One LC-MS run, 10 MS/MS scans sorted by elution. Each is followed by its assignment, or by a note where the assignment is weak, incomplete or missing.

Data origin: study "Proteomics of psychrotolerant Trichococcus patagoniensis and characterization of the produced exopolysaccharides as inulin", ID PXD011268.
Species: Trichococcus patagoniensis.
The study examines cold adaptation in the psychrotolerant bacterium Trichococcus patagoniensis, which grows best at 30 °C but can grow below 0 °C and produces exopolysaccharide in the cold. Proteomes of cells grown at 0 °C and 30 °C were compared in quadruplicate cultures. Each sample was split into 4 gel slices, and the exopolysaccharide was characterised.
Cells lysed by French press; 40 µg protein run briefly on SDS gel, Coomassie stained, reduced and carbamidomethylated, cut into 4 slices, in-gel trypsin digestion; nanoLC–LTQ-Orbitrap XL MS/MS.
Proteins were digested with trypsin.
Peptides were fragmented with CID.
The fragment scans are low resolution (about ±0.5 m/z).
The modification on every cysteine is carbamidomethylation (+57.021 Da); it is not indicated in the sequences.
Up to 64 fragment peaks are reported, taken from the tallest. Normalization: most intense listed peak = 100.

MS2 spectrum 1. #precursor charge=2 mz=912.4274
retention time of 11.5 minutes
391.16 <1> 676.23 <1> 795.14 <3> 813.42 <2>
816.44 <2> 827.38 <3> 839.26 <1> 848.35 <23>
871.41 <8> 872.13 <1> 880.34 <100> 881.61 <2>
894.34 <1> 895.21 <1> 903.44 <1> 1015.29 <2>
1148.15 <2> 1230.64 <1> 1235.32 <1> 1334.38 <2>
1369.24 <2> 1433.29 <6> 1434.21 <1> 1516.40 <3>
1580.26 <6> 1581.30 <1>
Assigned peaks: 1580.26 [b14], 1433.29 [b13], 795.14 [y7-H2O], 827.38 [y14^2], 1148.15 [b10], 1334.38 [b12], 676.23 [y6], 1434.21 [b13+i], 1235.32 [b11], 1581.30 [b14+i]
Peptide matches: {"AVMEM[+31.9898]SQTTHSVVM[+15.9949]PK": "speculative", "AVM[+31.9898]EMSQTTHSVVM[+15.9949]PK": "speculative"}
The fragments leave the site open.

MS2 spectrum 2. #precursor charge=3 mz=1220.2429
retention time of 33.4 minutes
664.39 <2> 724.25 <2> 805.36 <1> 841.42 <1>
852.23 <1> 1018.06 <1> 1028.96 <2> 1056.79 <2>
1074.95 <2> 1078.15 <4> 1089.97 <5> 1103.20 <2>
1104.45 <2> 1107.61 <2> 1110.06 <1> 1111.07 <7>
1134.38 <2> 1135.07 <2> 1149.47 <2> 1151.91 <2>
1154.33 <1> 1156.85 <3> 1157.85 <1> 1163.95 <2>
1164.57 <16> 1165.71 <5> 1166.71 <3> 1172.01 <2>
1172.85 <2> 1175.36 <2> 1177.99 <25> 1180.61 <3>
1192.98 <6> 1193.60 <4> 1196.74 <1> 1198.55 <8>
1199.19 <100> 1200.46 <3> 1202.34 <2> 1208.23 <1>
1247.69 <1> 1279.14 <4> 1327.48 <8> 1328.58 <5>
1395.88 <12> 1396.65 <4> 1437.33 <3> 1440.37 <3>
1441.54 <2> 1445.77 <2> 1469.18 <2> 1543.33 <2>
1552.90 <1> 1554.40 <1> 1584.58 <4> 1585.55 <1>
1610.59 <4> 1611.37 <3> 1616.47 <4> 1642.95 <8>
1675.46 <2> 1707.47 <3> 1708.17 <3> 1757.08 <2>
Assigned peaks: 1164.57 [y10], 1395.88 [y25^2], 1642.95 [b30^2], 1327.48 [y11], 1165.71 [y10+i], 1328.58 [y11+i], 1610.59 [y14], 1440.37 [y12], 1156.85 [y21^2], 1103.20 [b10], 1441.54 [y12+i], 1172.85 [y31^3]
Peptide matches: {"AAADVFM[+31.9898]MPHDQVGQM[+15.9949]AEAGLLYPNTKYADEVK": "tentative", "AAADVFMM[+31.9898]PHDQVGQM[+15.9949]AEAGLLYPNTKYADEVK": "tentative"}
The fragments leave the site open.

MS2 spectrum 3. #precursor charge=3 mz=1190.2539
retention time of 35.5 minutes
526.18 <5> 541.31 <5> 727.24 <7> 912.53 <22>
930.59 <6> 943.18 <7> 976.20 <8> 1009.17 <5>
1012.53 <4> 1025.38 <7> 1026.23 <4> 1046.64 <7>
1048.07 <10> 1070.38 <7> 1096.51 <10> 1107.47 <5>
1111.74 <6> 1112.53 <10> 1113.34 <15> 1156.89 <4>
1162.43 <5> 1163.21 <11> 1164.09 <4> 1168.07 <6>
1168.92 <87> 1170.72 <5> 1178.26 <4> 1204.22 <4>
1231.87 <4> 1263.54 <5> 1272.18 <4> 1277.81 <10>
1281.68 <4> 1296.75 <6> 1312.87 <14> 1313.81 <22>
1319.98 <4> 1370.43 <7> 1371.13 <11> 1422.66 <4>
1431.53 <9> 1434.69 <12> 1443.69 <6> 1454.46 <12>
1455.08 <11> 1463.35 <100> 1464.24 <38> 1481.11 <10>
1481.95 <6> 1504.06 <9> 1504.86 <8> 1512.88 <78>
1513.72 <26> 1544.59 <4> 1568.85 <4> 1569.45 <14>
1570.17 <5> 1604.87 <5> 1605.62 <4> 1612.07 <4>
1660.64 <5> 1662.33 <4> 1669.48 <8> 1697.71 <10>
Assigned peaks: 1463.35 [y28^2], 1168.92 [y22^2], 1512.88 [y29^2], 912.53 [y9], 1113.34 [y32^3], 1569.45 [y30^2], 1454.46 [y28-H2O^2], 1434.69 [y27^2], 1163.21 [b22-H2O^2], 1371.13 [y26^2], 1048.07 [y20^2], 1697.71 [b33^2], 1096.51 [y11], 1277.81 [y24^2], 1504.06 [y29-H2O^2 or y29-NH3^2], 1669.48 [y32^2], 727.24 [y7], 1025.38 [y10], 1296.75 [y13], 1443.69 [y14], 541.31 [y5], 1604.87 [y31^2], 526.18 [b5-H2O], 1272.18 [b24^2], 1026.23 [y10+i], 1012.53 [y19^2], 1204.22 [y23^2]
Peptide matches: {"TEEAIVGQDAFALKAYSNTDM[+15.9949]AEAIGQSVGHTAR isolated at M+1": "good"}

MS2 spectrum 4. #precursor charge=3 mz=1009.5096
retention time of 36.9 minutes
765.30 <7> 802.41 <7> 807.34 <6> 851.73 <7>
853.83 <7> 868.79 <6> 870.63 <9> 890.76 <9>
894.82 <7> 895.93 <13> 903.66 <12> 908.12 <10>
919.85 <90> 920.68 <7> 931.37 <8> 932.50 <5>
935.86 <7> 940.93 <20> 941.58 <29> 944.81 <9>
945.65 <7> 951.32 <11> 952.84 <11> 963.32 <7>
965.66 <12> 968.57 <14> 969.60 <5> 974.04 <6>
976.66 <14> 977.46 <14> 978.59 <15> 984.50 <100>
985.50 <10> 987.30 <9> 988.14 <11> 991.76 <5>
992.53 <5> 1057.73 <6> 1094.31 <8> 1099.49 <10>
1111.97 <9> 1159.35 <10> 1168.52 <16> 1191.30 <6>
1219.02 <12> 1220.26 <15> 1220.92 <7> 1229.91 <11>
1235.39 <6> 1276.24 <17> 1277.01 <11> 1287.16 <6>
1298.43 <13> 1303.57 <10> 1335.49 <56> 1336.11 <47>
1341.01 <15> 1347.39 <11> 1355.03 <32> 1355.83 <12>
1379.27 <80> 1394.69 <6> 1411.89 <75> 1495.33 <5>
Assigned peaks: 919.85 [y25^3], 1379.27 [y25^2], 1411.89 [b26^2], 1335.49 [y24^2], 1355.03 [b25^2], 1276.24 [b23^2], 1168.52 [y11], 1219.02 [b22^2], 1229.91 [y22^2], 1099.49 [y20^2], 1159.35 [b11 or b21-H2O^2], 1111.97 [b20^2], 1287.16 [y23^2]
Peptide matches: {"GLVSPDM[+15.9949]LTNDIQMKKAM[+31.9898]SIITDSAIEG": "fair", "GLVSPDM[+15.9949]LTNDIQM[+31.9898]KKAMSIITDSAIEG": "speculative", "GLVSPDMLTNDIQM[+15.9949]KKAM[+31.9898]SIITDSAIEG": "speculative"}
The fragments leave the site open.

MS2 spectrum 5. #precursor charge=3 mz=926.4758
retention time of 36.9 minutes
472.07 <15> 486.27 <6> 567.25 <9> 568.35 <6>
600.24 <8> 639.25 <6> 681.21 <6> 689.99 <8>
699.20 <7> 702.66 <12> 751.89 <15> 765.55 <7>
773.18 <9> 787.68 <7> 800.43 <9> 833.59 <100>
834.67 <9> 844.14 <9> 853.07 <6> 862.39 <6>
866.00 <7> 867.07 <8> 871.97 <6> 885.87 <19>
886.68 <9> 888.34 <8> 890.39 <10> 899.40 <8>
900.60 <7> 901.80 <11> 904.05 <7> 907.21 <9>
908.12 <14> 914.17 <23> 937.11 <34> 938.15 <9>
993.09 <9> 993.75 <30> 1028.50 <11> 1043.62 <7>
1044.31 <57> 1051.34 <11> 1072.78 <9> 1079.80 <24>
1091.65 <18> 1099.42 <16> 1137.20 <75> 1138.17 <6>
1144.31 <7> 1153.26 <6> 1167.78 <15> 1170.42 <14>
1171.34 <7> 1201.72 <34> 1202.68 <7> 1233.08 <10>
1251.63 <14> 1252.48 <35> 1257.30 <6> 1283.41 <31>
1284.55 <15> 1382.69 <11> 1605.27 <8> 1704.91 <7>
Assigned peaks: 1137.20 [y23^2], 1044.31 [y21^2], 1252.48 [y25^2], 1201.72 [y24^2 or b25^2], 937.11 [y19^2], 993.75 [y20^2], 1079.80 [y22^2], 751.89 [y15^2], 702.66 [y14^2], 901.80 [y18^2], 1028.50 [y10-H2O], 773.18 [b8-H2O or b16^2], 844.14 [y17^2], 866.00 [b18^2], 787.68 [y16^2], 486.27 [b5-H2O]
Peptide matches: {"SGETEDATIADIAVATNAGQIKTGSLSR isolated at M+1": "good"}

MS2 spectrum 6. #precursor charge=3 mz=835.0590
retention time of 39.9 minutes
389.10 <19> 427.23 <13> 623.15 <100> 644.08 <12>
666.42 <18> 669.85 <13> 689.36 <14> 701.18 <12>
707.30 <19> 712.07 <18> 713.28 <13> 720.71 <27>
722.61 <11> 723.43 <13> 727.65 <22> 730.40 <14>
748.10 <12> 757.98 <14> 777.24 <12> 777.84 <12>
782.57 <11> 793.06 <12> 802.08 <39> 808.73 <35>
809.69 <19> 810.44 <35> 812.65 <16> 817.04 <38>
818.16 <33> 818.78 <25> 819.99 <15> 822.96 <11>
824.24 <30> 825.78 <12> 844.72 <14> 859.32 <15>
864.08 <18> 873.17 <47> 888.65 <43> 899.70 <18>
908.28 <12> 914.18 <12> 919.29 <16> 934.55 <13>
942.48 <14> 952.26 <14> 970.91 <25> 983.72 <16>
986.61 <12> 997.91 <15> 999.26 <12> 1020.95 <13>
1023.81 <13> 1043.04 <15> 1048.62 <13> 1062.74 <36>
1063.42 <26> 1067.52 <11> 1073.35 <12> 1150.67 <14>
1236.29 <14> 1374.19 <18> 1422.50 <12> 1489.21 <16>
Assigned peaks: 873.17 [y16^2], 802.08 [y14^2], 810.44 [y7], 720.71 [y13^2], 1063.42 [b11], 818.78 [b16^2], 666.42 [y5], 919.29 [b19^2], 730.40 [a8], 723.43 [y6]
Peptide matches: {"ALGDNMGVAAYPTIDFGSGEVQM[+31.9898]K": "speculative"}

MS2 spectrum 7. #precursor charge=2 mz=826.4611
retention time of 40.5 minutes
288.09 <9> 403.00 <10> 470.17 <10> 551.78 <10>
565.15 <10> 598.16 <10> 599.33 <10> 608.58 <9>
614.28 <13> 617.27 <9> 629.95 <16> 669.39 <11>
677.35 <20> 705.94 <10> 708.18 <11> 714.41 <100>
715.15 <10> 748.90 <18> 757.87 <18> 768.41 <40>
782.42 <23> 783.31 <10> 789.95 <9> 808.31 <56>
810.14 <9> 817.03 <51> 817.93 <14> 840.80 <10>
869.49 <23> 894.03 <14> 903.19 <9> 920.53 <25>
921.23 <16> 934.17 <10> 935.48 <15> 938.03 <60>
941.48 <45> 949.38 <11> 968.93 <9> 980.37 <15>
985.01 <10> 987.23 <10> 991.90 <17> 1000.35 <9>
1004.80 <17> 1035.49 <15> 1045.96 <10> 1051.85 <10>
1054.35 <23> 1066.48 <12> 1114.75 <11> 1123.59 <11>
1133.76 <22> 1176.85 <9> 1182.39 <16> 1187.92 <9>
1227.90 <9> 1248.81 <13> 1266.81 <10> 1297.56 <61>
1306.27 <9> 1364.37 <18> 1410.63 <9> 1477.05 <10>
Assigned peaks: 714.41 [y6], 1297.56 [y12], 808.31 [b9-NH3], 817.03 [precursor-H2O^2], 941.48 [y8], 1054.35 [y9], 1364.37 [b14], 1182.39 [y11], 1035.49 [b11], 598.16 [b7], 403.00 [y3], 470.17 [b5], 705.94 [y13^2], 1410.63 [y13], 288.09 [y2], 617.27 [y5]
Peptide matches: {"LGALN[+0.9840]GAINIPVDDLR": "firm"}

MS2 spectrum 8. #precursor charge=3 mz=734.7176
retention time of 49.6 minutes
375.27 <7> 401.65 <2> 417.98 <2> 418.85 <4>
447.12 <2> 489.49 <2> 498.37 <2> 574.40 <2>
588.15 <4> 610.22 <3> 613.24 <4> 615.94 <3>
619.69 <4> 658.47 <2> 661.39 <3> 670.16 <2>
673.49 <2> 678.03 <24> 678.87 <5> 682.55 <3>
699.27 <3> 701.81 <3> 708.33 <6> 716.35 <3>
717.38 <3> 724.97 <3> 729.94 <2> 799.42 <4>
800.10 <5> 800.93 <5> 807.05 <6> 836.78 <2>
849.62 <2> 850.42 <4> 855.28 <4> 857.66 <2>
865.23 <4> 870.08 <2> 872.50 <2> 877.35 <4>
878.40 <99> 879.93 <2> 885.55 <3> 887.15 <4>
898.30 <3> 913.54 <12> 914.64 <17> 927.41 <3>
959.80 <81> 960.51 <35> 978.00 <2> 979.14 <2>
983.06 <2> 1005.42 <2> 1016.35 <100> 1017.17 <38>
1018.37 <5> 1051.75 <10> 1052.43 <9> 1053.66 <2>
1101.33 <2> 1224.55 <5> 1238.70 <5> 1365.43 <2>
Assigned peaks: 1016.35 [y17^2], 878.40 [y15^2], 959.80 [y16^2], 678.03 [y17^3], 1051.75 [y18^2], 1224.55 [y10], 850.42 [y7], 447.12 [b4]
Peptide matches: {"VALYGVDFLMQDKLN[+0.9840]EFAK": "tentative", "VALYGVDFLMQ[+0.9840]DKLNEFAK": "tentative"}
The fragments leave the site open.

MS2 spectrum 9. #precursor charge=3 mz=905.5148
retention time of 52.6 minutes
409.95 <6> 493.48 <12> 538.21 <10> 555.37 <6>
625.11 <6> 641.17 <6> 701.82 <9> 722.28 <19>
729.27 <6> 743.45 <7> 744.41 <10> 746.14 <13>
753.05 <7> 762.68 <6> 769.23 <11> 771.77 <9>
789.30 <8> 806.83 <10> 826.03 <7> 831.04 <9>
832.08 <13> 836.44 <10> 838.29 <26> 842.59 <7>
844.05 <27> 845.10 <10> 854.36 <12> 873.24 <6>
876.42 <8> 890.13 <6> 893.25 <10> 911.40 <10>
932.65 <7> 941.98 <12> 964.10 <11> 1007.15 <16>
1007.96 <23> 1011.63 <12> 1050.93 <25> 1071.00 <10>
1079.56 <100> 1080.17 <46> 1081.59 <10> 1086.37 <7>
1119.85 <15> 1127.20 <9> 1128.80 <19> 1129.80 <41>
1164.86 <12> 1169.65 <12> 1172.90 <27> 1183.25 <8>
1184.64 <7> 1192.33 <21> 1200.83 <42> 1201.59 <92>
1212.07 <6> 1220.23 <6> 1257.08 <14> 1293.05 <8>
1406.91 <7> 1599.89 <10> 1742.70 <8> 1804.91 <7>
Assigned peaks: 1079.56 [y20^2], 1201.59 [y23^2], 844.05 [y24^3], 1172.90 [y22^2], 1050.93 [y19^2], 1007.96 [y18^2], 1192.33 [y23-H2O^2], 722.28 [b15^2], 964.10 [y17^2], 538.21 [b6-H2O], 1742.70 [b18], 1184.64 [b13-H2O], 743.45 [y6], 842.59 [y7], 1220.23 [b24^2]
Peptide matches: {"ALQGSVGSSSQSLLKGIEEVLKINQK isolated at M+1": "good"}

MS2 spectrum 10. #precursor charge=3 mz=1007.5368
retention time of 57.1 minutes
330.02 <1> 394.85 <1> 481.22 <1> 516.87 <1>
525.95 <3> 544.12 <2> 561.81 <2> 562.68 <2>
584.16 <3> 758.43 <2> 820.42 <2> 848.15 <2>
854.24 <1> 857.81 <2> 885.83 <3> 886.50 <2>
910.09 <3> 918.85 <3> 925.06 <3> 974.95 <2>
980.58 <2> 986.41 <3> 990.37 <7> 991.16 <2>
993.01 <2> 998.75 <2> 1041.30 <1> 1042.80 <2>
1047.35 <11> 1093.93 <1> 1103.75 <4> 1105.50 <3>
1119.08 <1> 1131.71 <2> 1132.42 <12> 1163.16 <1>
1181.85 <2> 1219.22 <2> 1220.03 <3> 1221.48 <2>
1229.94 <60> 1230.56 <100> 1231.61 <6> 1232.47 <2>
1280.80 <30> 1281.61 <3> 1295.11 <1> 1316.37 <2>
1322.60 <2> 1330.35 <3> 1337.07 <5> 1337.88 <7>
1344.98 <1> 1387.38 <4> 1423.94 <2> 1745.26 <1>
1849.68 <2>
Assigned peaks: 1229.94 [y25^2], 1280.80 [y26^2], 1132.42 [y23^2], 1047.35 [y21^2], 990.37 [y20^2], 1337.07 [y27^2], 1103.75 [y22^2], 885.83 [y18^2], 758.43 [b7], 1181.85 [y24^2]
Peptide matches: {"FTVLTPVGLLPIAVSGADIDALM[+15.9949]QGAADAR and a sodium ion in place of a proton (+21.982 Da), position not fixed by the fragments": "tentative"}